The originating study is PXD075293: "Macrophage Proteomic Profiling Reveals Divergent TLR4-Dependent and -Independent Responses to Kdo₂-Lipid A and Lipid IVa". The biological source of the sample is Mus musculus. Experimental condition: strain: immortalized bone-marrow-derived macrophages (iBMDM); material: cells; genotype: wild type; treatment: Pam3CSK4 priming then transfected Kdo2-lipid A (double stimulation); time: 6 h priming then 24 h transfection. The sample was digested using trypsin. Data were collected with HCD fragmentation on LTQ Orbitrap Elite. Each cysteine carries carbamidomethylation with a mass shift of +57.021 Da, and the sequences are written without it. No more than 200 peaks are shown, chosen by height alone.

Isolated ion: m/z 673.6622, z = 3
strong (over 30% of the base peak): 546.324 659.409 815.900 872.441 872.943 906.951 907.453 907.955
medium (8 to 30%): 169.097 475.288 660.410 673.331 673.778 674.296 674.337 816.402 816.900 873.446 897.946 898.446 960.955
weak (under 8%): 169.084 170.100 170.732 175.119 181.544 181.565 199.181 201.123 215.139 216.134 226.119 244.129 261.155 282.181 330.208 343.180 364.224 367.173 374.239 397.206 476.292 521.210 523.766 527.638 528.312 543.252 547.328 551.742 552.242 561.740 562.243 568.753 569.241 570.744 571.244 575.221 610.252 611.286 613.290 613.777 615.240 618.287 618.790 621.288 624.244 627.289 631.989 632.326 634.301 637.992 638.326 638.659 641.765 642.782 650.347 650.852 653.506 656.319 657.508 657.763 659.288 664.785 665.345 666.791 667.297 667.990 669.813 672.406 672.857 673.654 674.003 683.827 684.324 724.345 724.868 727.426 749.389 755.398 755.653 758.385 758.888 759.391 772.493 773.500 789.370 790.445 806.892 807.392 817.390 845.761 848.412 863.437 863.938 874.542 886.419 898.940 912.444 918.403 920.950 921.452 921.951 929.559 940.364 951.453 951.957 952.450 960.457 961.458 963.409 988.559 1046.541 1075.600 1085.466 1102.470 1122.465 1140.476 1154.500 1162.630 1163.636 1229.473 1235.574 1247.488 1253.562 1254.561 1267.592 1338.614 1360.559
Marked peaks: nothing assigned
Likeliest peptide: no confident match
Neutral mass: 2017.965 Da